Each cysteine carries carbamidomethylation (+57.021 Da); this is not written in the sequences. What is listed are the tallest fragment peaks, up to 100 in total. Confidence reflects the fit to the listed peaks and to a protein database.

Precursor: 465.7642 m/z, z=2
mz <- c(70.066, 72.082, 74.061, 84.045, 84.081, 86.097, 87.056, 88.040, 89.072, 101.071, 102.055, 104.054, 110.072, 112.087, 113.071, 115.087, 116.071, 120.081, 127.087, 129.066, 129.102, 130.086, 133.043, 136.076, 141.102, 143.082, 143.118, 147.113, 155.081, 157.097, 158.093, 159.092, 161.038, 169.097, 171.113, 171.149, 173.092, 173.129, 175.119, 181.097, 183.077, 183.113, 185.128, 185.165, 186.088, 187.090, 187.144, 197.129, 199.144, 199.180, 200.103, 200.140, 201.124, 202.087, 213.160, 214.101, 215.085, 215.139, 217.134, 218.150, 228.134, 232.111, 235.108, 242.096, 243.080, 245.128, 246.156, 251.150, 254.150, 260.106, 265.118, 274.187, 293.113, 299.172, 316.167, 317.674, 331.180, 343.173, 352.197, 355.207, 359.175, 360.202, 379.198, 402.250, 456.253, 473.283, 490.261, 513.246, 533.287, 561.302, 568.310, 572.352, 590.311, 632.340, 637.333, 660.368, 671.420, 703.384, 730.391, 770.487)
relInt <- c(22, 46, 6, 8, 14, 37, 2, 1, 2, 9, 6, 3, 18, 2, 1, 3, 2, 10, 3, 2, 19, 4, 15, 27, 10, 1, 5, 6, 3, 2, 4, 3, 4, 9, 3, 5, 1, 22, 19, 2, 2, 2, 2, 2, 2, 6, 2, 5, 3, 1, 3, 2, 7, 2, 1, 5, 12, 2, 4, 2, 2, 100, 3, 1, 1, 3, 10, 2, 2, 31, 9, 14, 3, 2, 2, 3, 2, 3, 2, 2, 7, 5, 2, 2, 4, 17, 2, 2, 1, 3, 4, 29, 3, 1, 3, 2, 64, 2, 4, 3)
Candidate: CVVVLNAR [99%]
Precursor error: +2.3 ppm
Matched intensity: 54%
Organism: Myxococcus xanthus
Residues the ladder does not order: none
Explained peaks: 232.111: a2; 671.420: y6; 72.082: Imm-V; 86.097: Imm-L/I; 260.106: b2; 572.352: y5; 175.119: y1; 473.283: y4; 133.043: a1; 246.156: y2; 359.175: b3; 360.202: y3; 171.149: internal VV-CO; 456.253: y4-NH3; 158.093: y1-NH3; 343.173: y3-NH3; 199.144: internal VV; 770.487: y7; 228.134: internal LN; 299.172: internal LNA; 112.087: Imm-R-NH3; 185.165: internal VL-CO; 186.088: internal NA; 87.056: Imm-N; 331.180: a3; 200.140: internal LN-CO; 242.096: b2-H2O; 213.160: internal VL

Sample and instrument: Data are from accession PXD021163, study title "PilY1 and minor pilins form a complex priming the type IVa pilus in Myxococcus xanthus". The sample is from Myxococcus xanthus DK 1622. Sample conditions: strain: DK1622 derivative. Peptides were generated by digestion with trypsin. The data come from Q Exactive.